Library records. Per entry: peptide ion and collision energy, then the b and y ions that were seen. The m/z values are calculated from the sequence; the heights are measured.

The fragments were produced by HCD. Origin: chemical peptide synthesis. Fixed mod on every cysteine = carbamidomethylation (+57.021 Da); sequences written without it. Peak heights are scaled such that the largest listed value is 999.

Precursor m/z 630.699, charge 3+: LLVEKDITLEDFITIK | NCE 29
147.113/383 = y1
227.175/682 = b2
260.197/237 = y2
326.244/71 = b3
361.245/363 = y3
474.329/140 = y4
698.408/166 = b6
718.406/315 = y12²⁺
736.424/437 = y6
782.927/175 = y13²⁺
811.492/126 = b7
832.461/999 = y14²⁺
865.467/671 = y7
889.003/374 = y15²⁺
912.540/348 = b8
978.551/343 = y8
1025.624/72 = b9
1079.598/224 = y9
1307.709/149 = y11

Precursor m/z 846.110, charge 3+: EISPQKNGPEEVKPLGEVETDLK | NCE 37
147.113/355 = y1
243.134/222 = b2
260.197/554 = y2
330.166/86 = b3
375.224/119 = y3
427.219/48 = b4
476.271/228 = y4
550.795/118 = y10²⁺
555.277/52 = b5
605.314/253 = y5
614.843/54 = y11²⁺
704.383/184 = y6
797.415/58 = b7
833.425/62 = y7
852.452/24 = b16²⁺
854.437/78 = b8
890.447/430 = y8
916.973/37 = b17²⁺
927.478/51 = y17²⁺
951.489/90 = b9
991.526/56 = y18²⁺
1003.531/181 = y9
1055.555/25 = y19²⁺
1080.532/30 = b10
1100.583/999 = y10
1104.081/52 = y20²⁺
1147.597/39 = y21²⁺
1209.575/52 = b11
1228.678/137 = y11
1308.643/41 = b12

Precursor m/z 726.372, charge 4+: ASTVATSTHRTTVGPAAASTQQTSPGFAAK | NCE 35
147.113/214 = y1
159.076/117 = b2
218.150/133 = y2
260.124/77 = b3
289.187/250 = y3
295.668/126 = y6²⁺
359.193/75 = b4
430.230/48 = b5
436.255/75 = y4
493.277/106 = y5
513.602/43 = b16³⁺
537.281/41 = b17³⁺
557.286/69 = b11²⁺
590.330/999 = y6
607.810/54 = b12²⁺
618.309/46 = b7
657.344/95 = b13²⁺
677.362/523 = y7
685.855/369 = b14²⁺
734.381/60 = b15²⁺
762.393/50 = y23³⁺
769.900/871 = b16²⁺
778.409/597 = y8
805.418/822 = b17²⁺
840.937/405 = b18²⁺
856.416/75 = b9
884.453/940 = b19²⁺
906.468/262 = y9
999.006/94 = b21²⁺
1034.526/67 = y10
1313.681/67 = b13
1370.702/143 = b14

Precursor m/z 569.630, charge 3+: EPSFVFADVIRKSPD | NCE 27
134.045/8 = y1
227.103/8 = b2
231.098/103 = y2
318.130/24 = y3
407.743/43 = y7²⁺
446.225/8 = y4
465.256/43 = y8²⁺
500.775/185 = y9²⁺
574.309/999 = y10²⁺
602.326/16 = y5
623.843/710 = y11²⁺
697.377/107 = y12²⁺
715.410/23 = y6
740.893/277 = y13²⁺
789.420/7 = y14²⁺
814.478/11 = y7
929.505/37 = y8
1000.542/27 = y9
1147.611/14 = y10

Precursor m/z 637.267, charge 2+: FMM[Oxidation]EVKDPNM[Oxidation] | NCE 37
166.053/638 = y1
279.116/245 = b2
280.096/290 = y2
377.149/999 = y3
426.152/153 = b3
492.176/246 = y4
555.194/104 = b4
620.271/387 = y5
719.339/165 = y6
848.382/128 = y7
897.384/96 = b7
995.417/68 = y8

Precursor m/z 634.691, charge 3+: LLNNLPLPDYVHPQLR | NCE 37
175.119/102 = y1
227.175/236 = b2
257.161/8 = y4²⁺
288.203/31 = y2
325.690/106 = y5²⁺
341.218/118 = b3
375.224/17 = y6²⁺
416.262/33 = y3
455.261/150 = b4
456.756/137 = y7²⁺
513.314/999 = y4
562.796/900 = y9²⁺
568.345/81 = b5
619.338/88 = y10²⁺
650.373/622 = y5
667.864/43 = y11²⁺
724.406/12 = y12²⁺
749.442/220 = y6
864.478/6 = b15²⁺
912.505/283 = y7
1027.532/132 = y8
1124.585/696 = y9
1237.669/53 = y10
1334.722/158 = y11

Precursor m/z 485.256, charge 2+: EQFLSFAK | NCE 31
147.113/187 = y1
218.150/238 = y2
258.108/142 = b2
283.171/13 = y5²⁺
356.705/45 = y6²⁺
365.218/218 = y3
405.177/25 = b3
452.250/999 = y4
565.334/492 = y5
712.403/796 = y6
840.461/19 = y7

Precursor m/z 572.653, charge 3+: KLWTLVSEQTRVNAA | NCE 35
161.092/259 = y2
242.186/158 = b2
275.135/66 = y3
321.702/16 = b5²⁺
374.203/12 = y4
380.209/17 = y7²⁺
414.753/30 = b7²⁺
428.266/207 = b3
529.313/311 = b4
530.305/264 = y5
543.303/18 = b9²⁺
631.352/652 = y6
642.397/999 = b5
671.878/183 = b11²⁺
721.412/80 = b12²⁺
741.466/337 = b6
759.411/687 = y7
778.433/216 = b13²⁺
813.952/44 = b14²⁺
828.498/92 = b7
888.453/209 = y8
975.485/453 = y9
1074.554/33 = y10

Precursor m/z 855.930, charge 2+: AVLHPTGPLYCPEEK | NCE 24
171.113/42 = b2
276.155/64 = y2
421.256/547 = b4
502.251/139 = y4
645.805/82 = y11²⁺
714.335/327 = y12²⁺
770.877/135 = y13²⁺
825.345/45 = y6
886.515/62 = b9
1035.482/46 = y8
1049.578/80 = b10
1092.503/51 = y9
1193.551/62 = y10
1209.609/148 = b11
1290.604/999 = y11

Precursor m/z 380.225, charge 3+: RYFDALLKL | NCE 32
132.102/211 = y1
260.197/398 = y2
320.172/222 = b2
373.281/185 = y3
467.240/292 = b3
582.267/999 = b4
653.304/216 = b5

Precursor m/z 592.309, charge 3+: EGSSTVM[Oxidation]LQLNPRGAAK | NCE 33
147.113/462 = y1
187.071/137 = b2
357.206/146 = y7²⁺
477.778/203 = y9²⁺
534.320/350 = y10²⁺
599.362/299 = y6
607.837/999 = y11²⁺
657.372/758 = y12²⁺
707.895/239 = y13²⁺
713.405/345 = y7
751.411/199 = y14²⁺
794.927/180 = y15²⁺
826.489/462 = y8
954.548/215 = y9
1067.632/223 = y10

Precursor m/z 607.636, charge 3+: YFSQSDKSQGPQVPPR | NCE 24
175.119/12 = y1
185.116/7 = y3²⁺
272.172/11 = y2
311.139/195 = b2
347.206/96 = y6²⁺
369.224/195 = y3
375.716/56 = y7²⁺
398.171/37 = b3
468.293/47 = y4
536.241/9 = b9²⁺
547.309/13 = y10²⁺
596.352/23 = y5
604.823/43 = y11²⁺
648.339/154 = y12²⁺
677.307/34 = b12²⁺
693.404/39 = y6
712.368/94 = y13²⁺
726.841/25 = b13²⁺
750.426/58 = y7
755.884/999 = y14²⁺
829.418/100 = y15²⁺
878.484/8 = y8
943.416/6 = b8
965.516/20 = y9
1071.474/40 = b9
1128.496/24 = b10

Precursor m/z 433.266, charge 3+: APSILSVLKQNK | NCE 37
147.113/221 = y1
169.097/368 = b2
195.111/33 = y3²⁺
256.129/93 = b3
259.158/15 = y4²⁺
261.156/439 = y2
315.700/107 = y5²⁺
365.235/129 = y6²⁺
369.213/64 = b4
389.214/660 = y3
408.751/328 = y7²⁺
455.292/11 = b9²⁺
465.293/355 = y8²⁺
517.309/999 = y4
521.835/66 = y9²⁺
565.351/157 = y10²⁺
630.393/927 = y5
729.462/343 = y6
816.494/885 = y7
929.578/531 = y8
1042.662/26 = y9
1129.694/21 = y10